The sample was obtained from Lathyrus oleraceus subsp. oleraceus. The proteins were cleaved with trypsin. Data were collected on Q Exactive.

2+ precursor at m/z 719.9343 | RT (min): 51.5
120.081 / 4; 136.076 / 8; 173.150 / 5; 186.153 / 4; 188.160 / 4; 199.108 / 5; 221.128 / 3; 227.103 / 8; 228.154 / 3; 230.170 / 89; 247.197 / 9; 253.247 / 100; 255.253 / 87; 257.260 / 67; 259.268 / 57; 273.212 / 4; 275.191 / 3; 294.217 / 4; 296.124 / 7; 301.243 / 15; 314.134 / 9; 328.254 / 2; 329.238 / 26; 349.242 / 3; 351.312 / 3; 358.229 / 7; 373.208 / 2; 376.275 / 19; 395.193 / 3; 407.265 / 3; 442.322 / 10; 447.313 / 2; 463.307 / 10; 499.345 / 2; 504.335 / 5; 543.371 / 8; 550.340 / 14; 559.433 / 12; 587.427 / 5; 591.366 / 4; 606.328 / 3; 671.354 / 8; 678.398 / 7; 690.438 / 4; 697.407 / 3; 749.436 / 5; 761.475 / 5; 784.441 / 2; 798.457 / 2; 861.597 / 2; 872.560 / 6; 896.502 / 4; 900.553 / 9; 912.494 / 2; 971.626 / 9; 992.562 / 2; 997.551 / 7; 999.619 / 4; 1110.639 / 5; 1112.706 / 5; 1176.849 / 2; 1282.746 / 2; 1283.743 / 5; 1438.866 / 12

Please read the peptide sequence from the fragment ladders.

Given a precursor m/z of 719.9343 and a charge of 2+, the neutral mass equals 1437.854 Da.

y ladder as read from the C-terminus, with water plus a proton (19.018) as the base:
y1 376.275: +357.257 = K(+229.16)
y2 447.313: +71.038 = A
y3 504.335: +57.022 = G
y4 591.366: +87.031 = S
y5 678.398: +87.032 = S
y6 749.436: +71.038 = A
y7 896.502: +147.066 = F
y8 997.551: +101.049 = T
y9 1110.639: +113.088 = L/I
Last y -> MH+ (whole peptide): 328.22 = V with the terminal +229.16

b ladder, starting at 1.007 for a proton, read from the N-terminus:
b1 329.238: +328.231 = V with the terminal +229.16
b2 442.322: +113.084 = L/I
b3 543.371: +101.049 = T
b4 690.438: +147.067 = F
b5 761.475: +71.037 = A
b? 992.562: +231.087 = a gap that may be C + Q (this step gives no order)
Mass difference, last b ion to MH+ minus H2O: 428.29 = a gap that may be A + K(+229.16) (this step gives no order)

The peptide [+229.1629]-VITFASSGAK[+229.1629] is the match, with a theoretical mass of 1437.860 Da. The ladders do not distinguish L from I.

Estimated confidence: 99%
Assigned peaks: 120.081 immonium F | 230.170 tag ion | 301.243 a1 | 329.238 b1 | 376.275 y1 | 442.322 b2 | 447.313 y2 | 504.335 y3 | 543.371 b3 | 591.366 y4 | 678.398 y5 | 690.438 b4 | 749.436 y6 | 761.475 b5 | 896.502 y7 | 992.562 b8 | 997.551 y8 | 1110.639 y9 | 1438.866 precursor